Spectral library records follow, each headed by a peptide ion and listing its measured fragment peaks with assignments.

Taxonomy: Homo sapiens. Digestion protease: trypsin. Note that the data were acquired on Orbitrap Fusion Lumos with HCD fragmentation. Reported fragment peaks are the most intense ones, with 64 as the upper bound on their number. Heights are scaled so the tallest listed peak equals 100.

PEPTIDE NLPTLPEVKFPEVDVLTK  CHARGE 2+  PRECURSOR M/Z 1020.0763
159.040 2
166.758 4
178.430 61
181.098 3
183.068 2
197.143 2
200.139 13 a2
228.134 7 b2
248.160 8 y2
284.196 3
294.181 12 int(LPT-H2O)
311.738 3
312.192 5 int(LPT)
345.434 3
361.245 7 y3
370.304 3
408.225 9 b4-H2O
426.236 6 b4
452.265 3
454.267 4 int(PEVK)
460.315 6 y4
497.905 3
521.310 14 b5-H2O
539.321 9 b5
733.906 3
750.920 13 y13²⁺
807.465 4 y14²⁺
822.577 3
829.208 3
864.481 3 b8
896.523 5
897.509 5 y16-H2O²⁺
898.008 6 y16-NH3²⁺
900.507 16 y8
906.514 95 y16²⁺
930.091 3
947.522 4
963.059 5 y17²⁺
992.015 3
1011.069 7 precursor-H2O²⁺
1011.567 19 precursor-NH3²⁺
1047.572 13 y9
1051.954 3
1077.132 3
1112.647 4
1139.647 9 b10
1140.601 6
1144.832 3
1175.670 11 y10
1214.136 4
1253.682 6
1274.731 6 y11
1324.711 4
1330.665 4
1336.722 4
1354.734 3
1365.745 3 b12
1464.814 3 b13
1500.834 100 y13
1579.844 5 b14
1613.941 3
1679.910 5
1714.982 4 y15
1812.017 9 y16
Probability correct: 99%

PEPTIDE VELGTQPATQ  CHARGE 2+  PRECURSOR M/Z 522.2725
101.071 4 Q immonium
130.050 22 y1-NH3
143.118 10
145.097 4
147.076 64 y1
149.045 9
151.041 4
175.119 8
178.053 5
178.425 28
178.435 10
183.113 6
185.165 13
200.140 7
201.123 34 a2
213.160 4
223.064 7
228.135 4
229.118 57 b2
230.113 10 y2-H2O
248.124 67 y2
254.150 4
269.124 4 int(GTQ-H2O)
270.145 16 int(PAT)
281.052 11
283.049 12
287.134 5 int(GTQ)
299.062 11
300.062 12
301.060 14
319.161 4 y3
342.201 7 b3
362.028 5
382.209 7
383.192 4
398.204 41 y4-H2O
400.219 6 int(LGTQ)
415.739 8
416.038 5
416.214 100 y4
417.035 9
418.036 15
465.276 5
476.160 5
482.260 8 b5-H2O
493.240 7
504.247 5
504.298 5
504.788 5
511.253 5
512.800 32
526.262 9 y5-H2O
568.309 5
610.320 21 b6-H2O
614.399 8
628.331 28 b6
684.331 9 y7-H2O
701.433 6
779.405 6
796.418 8 b8
797.417 15 y8-H2O
815.474 17
830.474 26
879.456 10 b9-H2O
Probability correct: 99%